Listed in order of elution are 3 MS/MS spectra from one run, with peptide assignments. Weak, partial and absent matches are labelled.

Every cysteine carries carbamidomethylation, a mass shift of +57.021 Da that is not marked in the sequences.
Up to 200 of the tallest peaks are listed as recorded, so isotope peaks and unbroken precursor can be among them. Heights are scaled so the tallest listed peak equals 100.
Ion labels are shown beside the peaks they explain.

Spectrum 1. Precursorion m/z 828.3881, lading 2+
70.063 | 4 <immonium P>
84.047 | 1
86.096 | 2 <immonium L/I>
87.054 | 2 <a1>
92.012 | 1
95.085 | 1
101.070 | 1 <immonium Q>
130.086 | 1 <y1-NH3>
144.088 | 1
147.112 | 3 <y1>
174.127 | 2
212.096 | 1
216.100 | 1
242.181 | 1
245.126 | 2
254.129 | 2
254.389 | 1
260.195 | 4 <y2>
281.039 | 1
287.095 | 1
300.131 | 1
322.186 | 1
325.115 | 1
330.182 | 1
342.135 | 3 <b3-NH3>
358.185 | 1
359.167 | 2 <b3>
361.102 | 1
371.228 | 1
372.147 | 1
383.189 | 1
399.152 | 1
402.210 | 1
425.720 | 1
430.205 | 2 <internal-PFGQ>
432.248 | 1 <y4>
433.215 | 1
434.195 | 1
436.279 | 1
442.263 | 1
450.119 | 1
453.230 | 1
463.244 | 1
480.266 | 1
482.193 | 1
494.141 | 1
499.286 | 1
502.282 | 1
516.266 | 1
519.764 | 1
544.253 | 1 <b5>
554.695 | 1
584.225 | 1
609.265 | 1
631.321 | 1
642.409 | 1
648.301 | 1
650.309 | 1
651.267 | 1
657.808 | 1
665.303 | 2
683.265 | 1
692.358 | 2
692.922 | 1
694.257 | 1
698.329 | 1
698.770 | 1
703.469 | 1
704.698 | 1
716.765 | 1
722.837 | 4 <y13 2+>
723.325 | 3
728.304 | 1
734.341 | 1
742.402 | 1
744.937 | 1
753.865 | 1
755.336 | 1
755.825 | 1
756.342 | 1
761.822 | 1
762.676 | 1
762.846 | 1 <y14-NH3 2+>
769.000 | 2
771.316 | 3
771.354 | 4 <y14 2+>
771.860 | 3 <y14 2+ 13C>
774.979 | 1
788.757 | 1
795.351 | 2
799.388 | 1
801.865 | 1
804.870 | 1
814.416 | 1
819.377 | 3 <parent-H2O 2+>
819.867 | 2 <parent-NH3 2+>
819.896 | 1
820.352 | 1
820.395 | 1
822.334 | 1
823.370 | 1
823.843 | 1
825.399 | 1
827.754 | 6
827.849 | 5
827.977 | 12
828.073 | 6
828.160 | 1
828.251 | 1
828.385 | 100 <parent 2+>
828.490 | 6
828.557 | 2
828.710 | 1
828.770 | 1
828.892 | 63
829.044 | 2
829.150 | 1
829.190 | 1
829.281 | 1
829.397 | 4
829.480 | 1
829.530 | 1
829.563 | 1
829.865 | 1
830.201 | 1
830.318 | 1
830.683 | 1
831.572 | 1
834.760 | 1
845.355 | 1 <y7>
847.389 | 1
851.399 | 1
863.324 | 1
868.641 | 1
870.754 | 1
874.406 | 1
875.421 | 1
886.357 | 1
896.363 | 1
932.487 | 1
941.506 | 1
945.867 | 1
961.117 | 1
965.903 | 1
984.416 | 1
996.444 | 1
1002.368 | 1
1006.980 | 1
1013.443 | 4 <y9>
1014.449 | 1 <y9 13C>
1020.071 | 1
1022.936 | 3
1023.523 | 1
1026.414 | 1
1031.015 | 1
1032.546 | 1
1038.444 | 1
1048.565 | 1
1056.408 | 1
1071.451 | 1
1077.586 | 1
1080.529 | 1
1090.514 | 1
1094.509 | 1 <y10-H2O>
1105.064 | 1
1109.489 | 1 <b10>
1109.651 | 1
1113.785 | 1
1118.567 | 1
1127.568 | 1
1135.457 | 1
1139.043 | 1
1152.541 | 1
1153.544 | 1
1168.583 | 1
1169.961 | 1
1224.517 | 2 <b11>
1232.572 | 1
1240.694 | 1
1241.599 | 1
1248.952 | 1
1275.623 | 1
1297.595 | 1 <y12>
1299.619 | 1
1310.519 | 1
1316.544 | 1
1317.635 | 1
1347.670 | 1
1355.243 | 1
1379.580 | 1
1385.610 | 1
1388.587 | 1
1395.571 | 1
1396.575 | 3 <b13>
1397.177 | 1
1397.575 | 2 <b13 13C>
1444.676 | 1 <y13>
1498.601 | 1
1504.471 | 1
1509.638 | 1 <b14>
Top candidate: NPFGQVPAFEDGDLK with a sodium ion in place of a proton (+21.982 Da) (unlocalised), very likely

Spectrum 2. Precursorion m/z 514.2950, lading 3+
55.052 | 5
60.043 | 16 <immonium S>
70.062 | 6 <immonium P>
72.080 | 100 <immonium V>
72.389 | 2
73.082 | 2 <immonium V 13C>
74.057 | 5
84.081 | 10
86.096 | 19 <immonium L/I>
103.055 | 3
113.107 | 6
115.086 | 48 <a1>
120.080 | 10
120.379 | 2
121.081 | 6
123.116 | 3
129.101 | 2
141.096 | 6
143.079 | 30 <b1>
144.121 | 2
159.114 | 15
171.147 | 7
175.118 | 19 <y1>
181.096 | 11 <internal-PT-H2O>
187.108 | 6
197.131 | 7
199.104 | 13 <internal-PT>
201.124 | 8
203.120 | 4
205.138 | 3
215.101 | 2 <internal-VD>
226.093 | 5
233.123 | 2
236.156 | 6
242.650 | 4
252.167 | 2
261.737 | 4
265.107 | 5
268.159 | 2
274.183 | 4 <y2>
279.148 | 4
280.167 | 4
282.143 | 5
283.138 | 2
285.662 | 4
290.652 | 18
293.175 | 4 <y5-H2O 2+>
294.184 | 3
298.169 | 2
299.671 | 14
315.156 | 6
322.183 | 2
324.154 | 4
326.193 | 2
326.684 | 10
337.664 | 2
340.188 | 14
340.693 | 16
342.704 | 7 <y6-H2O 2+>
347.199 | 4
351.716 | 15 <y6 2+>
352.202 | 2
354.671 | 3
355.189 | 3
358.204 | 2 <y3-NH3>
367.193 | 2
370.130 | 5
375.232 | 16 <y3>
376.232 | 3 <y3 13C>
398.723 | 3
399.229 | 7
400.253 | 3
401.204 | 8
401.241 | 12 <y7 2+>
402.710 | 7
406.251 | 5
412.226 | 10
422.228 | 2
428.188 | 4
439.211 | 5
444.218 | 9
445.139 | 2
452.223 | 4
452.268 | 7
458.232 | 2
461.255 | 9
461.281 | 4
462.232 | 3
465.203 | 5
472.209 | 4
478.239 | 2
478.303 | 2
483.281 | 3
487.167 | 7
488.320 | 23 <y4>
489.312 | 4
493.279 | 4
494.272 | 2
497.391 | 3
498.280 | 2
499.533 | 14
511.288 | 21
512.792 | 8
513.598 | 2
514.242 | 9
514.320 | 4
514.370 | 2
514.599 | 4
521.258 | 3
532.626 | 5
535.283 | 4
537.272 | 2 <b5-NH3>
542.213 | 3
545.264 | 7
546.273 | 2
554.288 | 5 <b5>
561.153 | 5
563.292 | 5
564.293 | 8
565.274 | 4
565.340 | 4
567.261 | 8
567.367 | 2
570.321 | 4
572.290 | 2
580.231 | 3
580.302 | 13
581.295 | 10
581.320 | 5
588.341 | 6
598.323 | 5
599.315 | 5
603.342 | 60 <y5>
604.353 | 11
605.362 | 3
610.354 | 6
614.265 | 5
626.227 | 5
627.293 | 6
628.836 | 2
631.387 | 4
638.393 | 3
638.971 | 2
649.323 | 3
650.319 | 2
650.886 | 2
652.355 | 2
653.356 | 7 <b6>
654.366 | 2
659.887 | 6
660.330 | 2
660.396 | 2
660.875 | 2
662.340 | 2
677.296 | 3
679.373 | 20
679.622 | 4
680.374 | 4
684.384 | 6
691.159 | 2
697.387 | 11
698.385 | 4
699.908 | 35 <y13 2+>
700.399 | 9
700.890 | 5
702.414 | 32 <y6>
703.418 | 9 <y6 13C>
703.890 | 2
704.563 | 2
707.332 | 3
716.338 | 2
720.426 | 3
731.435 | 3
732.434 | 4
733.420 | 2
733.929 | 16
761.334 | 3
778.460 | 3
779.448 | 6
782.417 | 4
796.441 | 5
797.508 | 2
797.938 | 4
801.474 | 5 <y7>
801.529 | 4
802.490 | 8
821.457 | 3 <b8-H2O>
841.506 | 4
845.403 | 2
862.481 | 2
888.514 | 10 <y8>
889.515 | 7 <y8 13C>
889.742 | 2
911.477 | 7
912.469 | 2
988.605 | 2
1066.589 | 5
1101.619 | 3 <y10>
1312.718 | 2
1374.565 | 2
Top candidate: (carb)-VPTVNVSVVDLTVR, very likely
Calculated monoisotopic mass: 1539.8621 Da
Mass error: +0.7 ppm
Share of listed intensity explained: 39%
Bond coverage: 11 of 13

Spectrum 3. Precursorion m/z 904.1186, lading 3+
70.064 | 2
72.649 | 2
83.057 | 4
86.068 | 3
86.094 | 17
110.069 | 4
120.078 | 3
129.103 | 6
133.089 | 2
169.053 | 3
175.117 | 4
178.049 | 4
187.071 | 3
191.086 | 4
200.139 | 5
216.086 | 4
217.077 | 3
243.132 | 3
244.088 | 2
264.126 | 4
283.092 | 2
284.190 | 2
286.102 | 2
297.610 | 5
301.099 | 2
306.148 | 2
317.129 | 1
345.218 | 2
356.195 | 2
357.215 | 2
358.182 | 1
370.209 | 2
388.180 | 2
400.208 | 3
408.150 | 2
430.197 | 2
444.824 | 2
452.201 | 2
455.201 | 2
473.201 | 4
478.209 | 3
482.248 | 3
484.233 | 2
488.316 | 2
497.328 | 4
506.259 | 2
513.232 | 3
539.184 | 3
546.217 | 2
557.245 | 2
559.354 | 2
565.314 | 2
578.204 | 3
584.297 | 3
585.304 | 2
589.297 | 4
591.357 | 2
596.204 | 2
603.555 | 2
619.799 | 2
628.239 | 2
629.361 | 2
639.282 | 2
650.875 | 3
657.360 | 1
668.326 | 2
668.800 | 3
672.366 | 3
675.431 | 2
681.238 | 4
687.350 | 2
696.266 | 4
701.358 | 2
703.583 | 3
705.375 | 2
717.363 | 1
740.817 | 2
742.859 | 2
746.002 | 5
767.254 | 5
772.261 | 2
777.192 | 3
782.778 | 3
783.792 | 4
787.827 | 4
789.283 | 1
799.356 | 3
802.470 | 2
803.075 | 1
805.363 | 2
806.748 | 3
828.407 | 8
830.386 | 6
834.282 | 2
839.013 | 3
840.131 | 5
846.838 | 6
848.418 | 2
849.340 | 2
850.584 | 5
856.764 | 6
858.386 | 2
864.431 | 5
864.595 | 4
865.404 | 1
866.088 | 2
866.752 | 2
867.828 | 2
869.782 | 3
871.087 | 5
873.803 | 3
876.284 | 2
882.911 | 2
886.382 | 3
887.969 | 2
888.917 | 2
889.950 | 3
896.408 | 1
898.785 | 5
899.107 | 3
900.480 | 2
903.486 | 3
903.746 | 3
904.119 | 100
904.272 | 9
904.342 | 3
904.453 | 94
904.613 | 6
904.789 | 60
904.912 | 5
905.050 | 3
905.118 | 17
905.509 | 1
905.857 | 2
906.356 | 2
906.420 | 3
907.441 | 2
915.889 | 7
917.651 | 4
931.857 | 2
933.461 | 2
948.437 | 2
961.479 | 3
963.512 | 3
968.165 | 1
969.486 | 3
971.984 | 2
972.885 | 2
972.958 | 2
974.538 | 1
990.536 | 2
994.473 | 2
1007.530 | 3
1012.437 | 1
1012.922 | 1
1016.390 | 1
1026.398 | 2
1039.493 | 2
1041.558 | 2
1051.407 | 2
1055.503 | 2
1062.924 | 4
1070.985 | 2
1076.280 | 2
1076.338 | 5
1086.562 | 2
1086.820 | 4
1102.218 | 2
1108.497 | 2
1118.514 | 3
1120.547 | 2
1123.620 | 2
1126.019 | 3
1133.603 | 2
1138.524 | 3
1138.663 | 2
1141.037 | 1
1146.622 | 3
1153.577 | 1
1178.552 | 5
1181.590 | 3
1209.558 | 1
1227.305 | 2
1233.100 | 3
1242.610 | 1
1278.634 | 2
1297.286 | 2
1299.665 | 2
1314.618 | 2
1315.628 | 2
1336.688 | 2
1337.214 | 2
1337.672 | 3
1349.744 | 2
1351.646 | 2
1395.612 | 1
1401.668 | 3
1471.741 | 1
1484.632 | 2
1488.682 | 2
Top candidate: unassigned

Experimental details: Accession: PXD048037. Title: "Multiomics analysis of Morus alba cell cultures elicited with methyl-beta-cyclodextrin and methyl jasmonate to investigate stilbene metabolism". The sample originates from Morus alba. Protein digestion was performed with trypsin. Fragment spectra were generated by CID and measured on 6550 iFunnel Q-TOF LC/MS.